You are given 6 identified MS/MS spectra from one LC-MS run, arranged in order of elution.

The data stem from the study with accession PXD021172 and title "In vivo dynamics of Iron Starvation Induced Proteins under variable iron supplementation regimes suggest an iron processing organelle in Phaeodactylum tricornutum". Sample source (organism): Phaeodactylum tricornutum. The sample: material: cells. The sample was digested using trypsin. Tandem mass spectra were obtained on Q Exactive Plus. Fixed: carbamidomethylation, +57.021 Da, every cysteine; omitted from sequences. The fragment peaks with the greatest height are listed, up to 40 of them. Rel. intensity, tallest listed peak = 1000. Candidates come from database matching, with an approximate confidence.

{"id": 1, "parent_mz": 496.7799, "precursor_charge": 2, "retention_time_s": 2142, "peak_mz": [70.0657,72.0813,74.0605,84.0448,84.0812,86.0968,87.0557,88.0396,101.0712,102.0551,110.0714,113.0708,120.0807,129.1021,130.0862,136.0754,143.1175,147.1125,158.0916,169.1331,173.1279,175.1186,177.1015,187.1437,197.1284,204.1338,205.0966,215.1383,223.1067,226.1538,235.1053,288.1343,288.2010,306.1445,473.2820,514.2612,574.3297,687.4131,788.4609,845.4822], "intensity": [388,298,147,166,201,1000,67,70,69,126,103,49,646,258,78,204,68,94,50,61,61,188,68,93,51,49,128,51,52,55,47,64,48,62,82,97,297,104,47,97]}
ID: FGTLTANIR - 0.99
PTMs: none
Share of listed intensity explained: 56%
Protein's organism: Phaeodactylum tricornutum
Neutral mass: 991.545 Da
Order not fixed by the main ion series: A6-N7
Annotated peaks:
175.1186  y1
288.2010  y2
473.2820  y4
574.3297  y5
687.4131  y6
788.4609  y7
845.4822  y8
205.0966  b2
306.1445  b3
158.0916  y1-17
288.1343  b3-18
177.1015  a2
187.1437  int TL-28
197.1284  int TL-18
215.1383  int TL
74.0605  Imm-T
86.0968  Imm-L/I
87.0557  Imm-N
120.0807  Imm-F

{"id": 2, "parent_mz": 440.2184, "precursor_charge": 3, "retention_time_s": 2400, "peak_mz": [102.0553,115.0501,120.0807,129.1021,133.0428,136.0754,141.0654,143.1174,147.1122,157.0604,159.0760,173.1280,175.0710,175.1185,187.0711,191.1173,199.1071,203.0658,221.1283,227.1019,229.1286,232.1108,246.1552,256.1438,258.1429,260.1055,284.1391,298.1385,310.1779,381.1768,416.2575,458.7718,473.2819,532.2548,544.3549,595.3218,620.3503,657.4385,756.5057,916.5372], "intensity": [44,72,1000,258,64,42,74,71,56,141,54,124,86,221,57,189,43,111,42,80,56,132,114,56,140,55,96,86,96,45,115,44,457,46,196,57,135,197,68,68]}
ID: ADNPEATFGGIAR - 0.99
PTMs: none
Share of listed intensity explained: 50%
Protein's organism: Phaeodactylum tricornutum
Neutral mass: 1317.633 Da
Order not fixed by the main ion series: A1-D2, N3-T7, G10-I11
Annotated peaks:
175.1185  y1
246.1552  y2
416.2575  y4
473.2819  y5
620.3503  y6
187.0711  b2
229.1286  y2-17
159.0760  a2
115.0501  int GG
199.1071  int PE-28
227.1019  int PE
298.1385  int PEA
102.0553  Imm-E
120.0807  Imm-F
Likely also present: SDSICVLGALKR (3+), giving b2 203.0658, y5 544.3549, y6 657.4385, y7 756.5057, y8 916.5372

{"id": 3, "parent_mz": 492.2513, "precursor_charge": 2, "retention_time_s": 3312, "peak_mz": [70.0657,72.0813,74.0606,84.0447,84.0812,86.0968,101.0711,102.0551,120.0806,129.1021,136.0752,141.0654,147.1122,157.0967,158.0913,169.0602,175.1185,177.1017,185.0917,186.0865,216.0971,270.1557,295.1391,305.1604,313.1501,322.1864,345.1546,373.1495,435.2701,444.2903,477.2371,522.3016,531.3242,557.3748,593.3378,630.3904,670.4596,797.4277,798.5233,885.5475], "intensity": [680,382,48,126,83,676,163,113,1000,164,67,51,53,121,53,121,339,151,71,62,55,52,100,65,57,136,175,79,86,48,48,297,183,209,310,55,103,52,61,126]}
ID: EGGFASLFR - 0.99
PTMs: none
Share of listed intensity explained: 51%
Protein's organism: Phaeodactylum tricornutum
Neutral mass: 982.488 Da
Order not fixed by the main ion series: E1-G2, G3-F4
Annotated peaks:
175.1185  y1
322.1864  y2
435.2701  y3
522.3016  y4
593.3378  y5
797.4277  y7
158.0913  y1-17
305.1604  y2-17
169.0602  b2-18
373.1495  b4-18
102.0551  a1
216.0971  a3
84.0447  Imm-E-18
86.0968  Imm-L/I
120.0806  Imm-F

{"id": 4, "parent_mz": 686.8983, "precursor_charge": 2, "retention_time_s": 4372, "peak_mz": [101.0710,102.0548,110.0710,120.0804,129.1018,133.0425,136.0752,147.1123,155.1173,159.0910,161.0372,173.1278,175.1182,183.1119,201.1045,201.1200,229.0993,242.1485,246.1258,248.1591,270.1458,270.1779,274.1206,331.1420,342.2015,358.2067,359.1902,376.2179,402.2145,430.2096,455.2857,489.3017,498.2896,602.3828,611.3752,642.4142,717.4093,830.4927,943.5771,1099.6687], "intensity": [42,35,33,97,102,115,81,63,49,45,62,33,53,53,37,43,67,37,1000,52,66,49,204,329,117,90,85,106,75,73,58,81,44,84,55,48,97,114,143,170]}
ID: CIGVLLDLIQTK - 0.99
PTMs: only the fixed ones
Share of listed intensity explained: 78%
Protein's organism: Phaeodactylum tricornutum
Neutral mass: 1371.782 Da
Order not fixed by the main ion series: C1-I2
Annotated peaks:
147.1123  y1
248.1591  y2
376.2179  y3
489.3017  y4
602.3828  y5
717.4093  y6
830.4927  y7
943.5771  y8
1099.6687  y10
274.1206  b2
331.1420  b3
430.2096  b4
129.1018  y1-18
358.2067  y3-18
359.1902  y3-17
133.0425  a1
246.1258  a2
402.2145  a4
242.1485  int IQ
270.1779  int IGV
342.2015  int LLD
455.2857  int LLDL
101.0710  Imm-Q

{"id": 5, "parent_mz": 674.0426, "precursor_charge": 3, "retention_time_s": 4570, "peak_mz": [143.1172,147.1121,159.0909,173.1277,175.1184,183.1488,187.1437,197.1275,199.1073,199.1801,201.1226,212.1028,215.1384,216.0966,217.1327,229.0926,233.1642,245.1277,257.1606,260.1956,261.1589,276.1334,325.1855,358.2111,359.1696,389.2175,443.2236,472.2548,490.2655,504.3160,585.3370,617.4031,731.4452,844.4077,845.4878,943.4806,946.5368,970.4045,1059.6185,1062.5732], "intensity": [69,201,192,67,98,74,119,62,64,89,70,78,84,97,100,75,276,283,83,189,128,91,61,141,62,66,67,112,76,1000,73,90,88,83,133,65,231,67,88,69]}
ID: IFQTIDGSVLTNNIPFIK - 0.99
PTMs: none
Share of listed intensity explained: 79%
Protein's organism: Phaeodactylum tricornutum
Neutral mass: 2019.106 Da
Order not fixed by the main ion series: I1-F2, I5-V9, P15-F16
Annotated peaks:
147.1121  y1
260.1956  y2
504.3160  y4
617.4031  y5
731.4452  y6
845.4878  y7
946.5368  y8
1059.6185  y9
261.1589  b2
389.2175  b3
490.2655  b4
472.2548  b4-18
585.3370  b5-18
844.4077  b8-18
943.4806  b9-18
233.1642  a2
187.1437  int TI-28
197.1275  int TI-18
215.1384  int TI
216.0966  int TN
217.1327  int PF-28
229.0926  int NN
245.1277  int PF
276.1334  int FQ
325.1855  int NIP
358.2111  int IPF
443.2236  int LTNN

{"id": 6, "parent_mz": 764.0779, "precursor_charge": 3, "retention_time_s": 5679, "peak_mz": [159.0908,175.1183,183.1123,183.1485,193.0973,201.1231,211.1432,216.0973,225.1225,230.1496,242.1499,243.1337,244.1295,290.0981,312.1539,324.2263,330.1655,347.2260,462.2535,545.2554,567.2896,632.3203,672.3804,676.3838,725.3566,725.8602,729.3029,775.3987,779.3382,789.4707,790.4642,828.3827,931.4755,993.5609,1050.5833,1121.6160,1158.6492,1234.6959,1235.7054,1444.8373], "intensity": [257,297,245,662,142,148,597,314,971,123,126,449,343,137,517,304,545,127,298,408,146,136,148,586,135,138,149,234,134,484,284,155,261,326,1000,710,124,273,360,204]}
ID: (ac)-SLSQSSDVPILAGGFITLDTVK - 0.99
PTMs: acetylation on the N-terminus
Share of listed intensity explained: 76%
Neutral mass: 2289.212 Da
Order not fixed by the main ion series: S1-L2, Q4-S5, S6-V8, P9-I10, G14-F15, T17-L18, T20-K22
Annotated peaks:
347.2260  y3
462.2535  y4
676.3838  y6
789.4707  y7
993.5609  y9
1050.5833  y10
1121.6160  y11
1234.6959  y12
1444.8373  y14
243.1337  b2
330.1655  b3
545.2554  b5
225.1225  b2-18
312.1539  b3-18
729.3029  b7-18
183.1123  int LS-18
183.1485  int PI-28
201.1231  int LS
211.1432  int PI
216.0973  int SQ
242.1499  int LAG
290.0981  int SSD
324.2263  int PIL
1235.7054  y12+i